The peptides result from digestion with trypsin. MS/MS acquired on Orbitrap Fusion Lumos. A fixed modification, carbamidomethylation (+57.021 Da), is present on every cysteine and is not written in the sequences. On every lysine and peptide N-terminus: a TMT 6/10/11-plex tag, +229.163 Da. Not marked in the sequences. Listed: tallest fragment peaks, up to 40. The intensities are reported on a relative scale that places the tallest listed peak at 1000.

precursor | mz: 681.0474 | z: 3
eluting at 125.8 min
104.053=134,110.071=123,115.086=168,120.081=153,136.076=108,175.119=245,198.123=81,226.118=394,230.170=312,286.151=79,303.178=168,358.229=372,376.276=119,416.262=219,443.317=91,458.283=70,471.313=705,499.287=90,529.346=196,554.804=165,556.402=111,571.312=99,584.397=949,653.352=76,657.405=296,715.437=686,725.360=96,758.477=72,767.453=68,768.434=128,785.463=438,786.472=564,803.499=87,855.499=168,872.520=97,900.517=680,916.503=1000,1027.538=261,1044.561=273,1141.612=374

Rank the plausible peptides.
QLIMANPQMQQLIQR - 99%

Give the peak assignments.
104.05 -> Imm-M, 175.12 -> y1, 198.12 -> internal PQ-CO, 226.12 -> internal PQ, 230.17 -> intact tag, 286.15 -> y2-NH3, 303.18 -> y2, 358.23 -> b1, 416.26 -> y3, 443.32 -> a2, 471.31 -> b2, 529.35 -> y4, 556.40 -> a3, 571.31 -> y9^2+, 584.40 -> b3, 657.41 -> y5, 715.44 -> b4, 758.48 -> a5, 768.43 -> y6-NH3, 785.46 -> y6, 786.47 -> b5, 872.52 -> a6, 900.52 -> b6, 916.50 -> y7, 1027.54 -> y8-NH3, 1044.56 -> y8, 1141.61 -> y9

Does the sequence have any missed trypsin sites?
The peptide contains none.

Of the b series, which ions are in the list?
b1, b2, b3, b4, b5 and b6.

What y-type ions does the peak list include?
y1, y2, y3, y4, y5, y6, y7, y8 and y9.